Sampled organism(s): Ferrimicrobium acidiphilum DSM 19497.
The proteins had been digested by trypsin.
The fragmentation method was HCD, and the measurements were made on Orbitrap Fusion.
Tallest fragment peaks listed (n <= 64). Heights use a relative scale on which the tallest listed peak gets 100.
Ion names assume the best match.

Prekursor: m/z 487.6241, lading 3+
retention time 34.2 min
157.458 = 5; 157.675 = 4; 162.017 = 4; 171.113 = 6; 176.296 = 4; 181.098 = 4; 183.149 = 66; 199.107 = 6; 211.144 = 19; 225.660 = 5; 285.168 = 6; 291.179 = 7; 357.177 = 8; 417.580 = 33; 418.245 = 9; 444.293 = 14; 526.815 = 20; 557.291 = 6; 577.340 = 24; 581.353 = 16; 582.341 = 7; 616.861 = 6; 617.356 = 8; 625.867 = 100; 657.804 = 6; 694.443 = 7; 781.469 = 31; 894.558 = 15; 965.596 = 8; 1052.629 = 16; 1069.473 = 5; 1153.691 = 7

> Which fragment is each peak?
171.11: int(GL), 181.10: int(PT-H2O), 183.15: a2, 199.11: int(PT), 211.14: b2, 291.18: y5²⁺, 357.18: int(PTSA), 417.58: y12³⁺, 444.29: y4, 526.82: y10²⁺, 557.29: int(PTSALS), 577.34: y11²⁺, 581.35: y5, 616.86: y12-H2O²⁺, 617.36: y12-NH3²⁺, 625.87: y12²⁺, 694.44: y6, 781.47: y7, 894.56: y8, 965.60: y9, 1052.63: y10, 1153.69: y11

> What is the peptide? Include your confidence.
PIPTSALSLHGLVR, high